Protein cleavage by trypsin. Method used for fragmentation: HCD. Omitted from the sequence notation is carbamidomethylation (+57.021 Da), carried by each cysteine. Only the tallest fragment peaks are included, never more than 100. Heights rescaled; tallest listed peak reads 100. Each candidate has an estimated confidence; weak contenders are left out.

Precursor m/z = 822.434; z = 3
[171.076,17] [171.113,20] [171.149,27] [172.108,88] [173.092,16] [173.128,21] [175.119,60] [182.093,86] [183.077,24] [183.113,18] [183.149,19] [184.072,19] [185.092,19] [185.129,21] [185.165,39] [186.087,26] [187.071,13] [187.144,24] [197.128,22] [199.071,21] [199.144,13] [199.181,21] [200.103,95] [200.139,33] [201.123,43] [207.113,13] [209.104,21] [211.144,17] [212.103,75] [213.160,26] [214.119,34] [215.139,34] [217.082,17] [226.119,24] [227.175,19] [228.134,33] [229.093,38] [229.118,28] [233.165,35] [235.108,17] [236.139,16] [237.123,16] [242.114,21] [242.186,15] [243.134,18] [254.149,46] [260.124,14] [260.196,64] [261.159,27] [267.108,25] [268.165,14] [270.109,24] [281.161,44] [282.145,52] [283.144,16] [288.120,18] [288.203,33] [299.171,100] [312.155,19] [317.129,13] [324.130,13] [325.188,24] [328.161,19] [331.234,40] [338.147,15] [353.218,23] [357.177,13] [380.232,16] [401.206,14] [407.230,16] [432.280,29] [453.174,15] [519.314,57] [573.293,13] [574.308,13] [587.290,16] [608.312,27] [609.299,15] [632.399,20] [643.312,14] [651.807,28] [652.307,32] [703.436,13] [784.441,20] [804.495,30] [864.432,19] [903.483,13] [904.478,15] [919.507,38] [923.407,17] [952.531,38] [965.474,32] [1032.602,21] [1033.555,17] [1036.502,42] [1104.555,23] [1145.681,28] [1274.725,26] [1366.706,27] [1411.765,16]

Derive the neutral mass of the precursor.
Taking the proton mass 1.00728 off the m/z and then multiplying by 3 gives 2464.280 Da.

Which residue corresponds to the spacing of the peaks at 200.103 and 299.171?
Spacing 99.068 -> valine (V), residue mass 99.068.

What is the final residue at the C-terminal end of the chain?
Residue: lysine (K).

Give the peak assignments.
260.196 -> y2 +LK | 331.234 -> y3 +A | 432.280 -> y4 +T | 519.314 -> y5 +S | 632.399 -> y6 +I | 703.436 -> y7 +A | 804.495 -> y8 +T | 919.507 -> y9 +D | 1032.602 -> y10 +I | 1145.681 -> y11 +L | 1274.725 -> y12 +E | 1411.765 -> y13 +H | 200.103 -> b2 +QA | 299.171 -> b3 +V | 242.186 -> y2-H2O | 182.093 -> b2-H2O | 183.077 -> b2-NH3 | 281.161 -> b3-H2O | 282.145 -> b3-NH3 | 380.232 -> b4-H2O | 608.312 -> b6-H2O | 609.299 -> b6-NH3 | 965.474 -> b9-H2O | 1036.502 -> b10-H2O | 587.290 -> b11-H2O²⁺ | 651.807 -> b12-H2O²⁺ | 652.307 -> b12-NH3²⁺ | 172.108 -> a2 | 242.114 -> STA-H2O internal | 260.124 -> STA internal | 270.109 -> DTA-H2O internal | 288.120 -> DTA internal | 324.130 -> DAH internal | 328.161 -> VNN internal | 338.147 -> AHE internal | 357.177 -> NLE internal | 401.206 -> IDTA internal | 453.174 -> EDAH internal

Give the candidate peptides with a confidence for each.
QAVVNNLEDAHELIDTAISTALK (0.99)

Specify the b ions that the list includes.
b2 and b3.

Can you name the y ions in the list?
y2, y3, y4, y5, y6, y7, y8, y9, y10, y11, y12 and y13.

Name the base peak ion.
m/z 299.171 is assigned as b3, that is, the first 3 residues (QAV), charge 1+.